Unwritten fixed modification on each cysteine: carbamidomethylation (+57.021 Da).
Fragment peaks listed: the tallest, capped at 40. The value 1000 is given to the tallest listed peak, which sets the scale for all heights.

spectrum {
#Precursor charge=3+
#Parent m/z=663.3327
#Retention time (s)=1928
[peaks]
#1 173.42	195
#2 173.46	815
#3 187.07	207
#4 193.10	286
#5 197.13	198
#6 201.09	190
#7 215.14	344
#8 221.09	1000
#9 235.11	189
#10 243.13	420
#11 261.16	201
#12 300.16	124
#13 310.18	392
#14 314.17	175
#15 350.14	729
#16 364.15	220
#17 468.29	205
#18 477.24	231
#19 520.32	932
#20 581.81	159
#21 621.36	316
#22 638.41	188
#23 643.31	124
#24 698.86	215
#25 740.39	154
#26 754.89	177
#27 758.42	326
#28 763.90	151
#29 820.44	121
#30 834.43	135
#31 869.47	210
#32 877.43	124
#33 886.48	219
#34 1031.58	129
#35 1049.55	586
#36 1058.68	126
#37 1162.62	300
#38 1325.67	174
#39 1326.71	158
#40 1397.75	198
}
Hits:
1. YGEIEAYLYQHTPLYK: 99%
Modified residues: none
Chemical formula: C95H134N20O27
Theoretical neutral mass: 1986.9727 Da
Explained intensity: 65%
Protein: Major outer membrane protein (HMPREF0397_1003, D5RCR8)
Organism: Fusobacterium nucleatum
Specificity: one end was not made by the enzyme
Order not fixed by the main ion series: Y1-G2, I4-E5, P13-L14, Y15-K16
Fragment annotation:
187.07 int(GE)
193.10 a2
201.09 int(EA)
215.14 int(EI-CO)
221.09 b2
235.11 int(AY)
243.13 int(EI)
310.18 y2
350.14 b3
364.15 int(EAY)
520.32 y4
581.81 y9²⁺
621.36 y5
698.86 y11²⁺
758.42 y6
869.47 y7-NH3
886.48 y7
1049.55 y8
1162.62 y9
1325.67 y10

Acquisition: Origin (species): Fusobacterium nucleatum subsp. nucleatum ATCC 23726. Conditions of this sample: strain: ATCC 23726. For digestion, trypsin was used. MS/MS on Orbitrap Fusion, fragmentation by HCD.